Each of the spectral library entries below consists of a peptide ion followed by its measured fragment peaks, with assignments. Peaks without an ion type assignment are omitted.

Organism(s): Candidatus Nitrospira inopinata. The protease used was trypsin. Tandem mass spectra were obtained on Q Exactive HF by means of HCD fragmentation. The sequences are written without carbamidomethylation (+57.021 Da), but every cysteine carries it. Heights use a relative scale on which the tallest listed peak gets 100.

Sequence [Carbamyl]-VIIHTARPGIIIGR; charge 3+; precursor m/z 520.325
110.072	20	imm H
115.087	19	a1
143.082	22	b1
175.119	8	y1
223.156	2	internal IH-CO
228.171	3	a2
232.141	2	y2
239.115	3	internal HT
251.151	8	internal IH
256.166	23	b2
345.225	3	y3
397.577	30	y11 3+
435.272	8	y12 3+
458.310	3	y4
472.966	4	y13 3+
476.808	12	y9 2+
514.649	3	p-NH3 3+
518.326	2	y10-H2O 2+
527.331	58	y10 2+
586.856	13	y11-H2O 2+
595.861	100	y11 2+
643.398	4	y12-H2O 2+
652.403	74	y12 2+
708.945	23	y13 2+
725.468	14	y7
935.580	2	y9-NH3
1036.629	4	y10-NH3
Confidence: probable